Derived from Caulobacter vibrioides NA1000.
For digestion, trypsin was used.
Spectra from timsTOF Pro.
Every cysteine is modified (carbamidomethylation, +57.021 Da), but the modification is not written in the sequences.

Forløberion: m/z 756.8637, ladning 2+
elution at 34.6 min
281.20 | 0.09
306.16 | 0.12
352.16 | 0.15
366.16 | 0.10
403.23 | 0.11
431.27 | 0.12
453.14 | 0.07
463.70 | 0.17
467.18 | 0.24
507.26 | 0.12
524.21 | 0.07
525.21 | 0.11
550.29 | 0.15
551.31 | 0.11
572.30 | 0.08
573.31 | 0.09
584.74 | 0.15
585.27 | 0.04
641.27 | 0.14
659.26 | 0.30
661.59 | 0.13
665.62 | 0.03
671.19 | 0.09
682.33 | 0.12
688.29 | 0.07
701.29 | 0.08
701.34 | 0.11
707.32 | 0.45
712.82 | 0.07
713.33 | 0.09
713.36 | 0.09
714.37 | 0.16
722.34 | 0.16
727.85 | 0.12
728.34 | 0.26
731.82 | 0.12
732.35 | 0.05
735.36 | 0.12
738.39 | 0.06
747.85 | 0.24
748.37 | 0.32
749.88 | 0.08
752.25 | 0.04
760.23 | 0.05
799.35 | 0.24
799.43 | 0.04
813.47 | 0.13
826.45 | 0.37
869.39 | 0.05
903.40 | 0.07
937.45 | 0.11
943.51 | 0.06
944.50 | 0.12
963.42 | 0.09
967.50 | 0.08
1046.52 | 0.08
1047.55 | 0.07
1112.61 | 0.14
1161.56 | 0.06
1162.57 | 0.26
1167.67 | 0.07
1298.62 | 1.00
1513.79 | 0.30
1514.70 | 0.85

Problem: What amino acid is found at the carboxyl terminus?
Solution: Arginine, symbol R.

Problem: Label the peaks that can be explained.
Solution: 403.23 y3 +IDR, 550.29 y4 +F, 713.36 y5 +Y, 826.45 y6 +I, 1046.52 y8 +GY, 1161.56 y9 +D, 1298.62 y10 +H, 707.32 y11(2+) +D, 352.16 b3 +VDH, 467.18 b4 +D, 524.21 b5 +G, 963.42 b8 +YIY, 747.85 prec-H2O(2+)

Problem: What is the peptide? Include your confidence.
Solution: VDHDGYIYFIDR (90%)

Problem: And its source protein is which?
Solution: Very-long-chain acyl-CoA synthetase (CCNA_02384, A0A0H3CAI6), residues 448 to 459.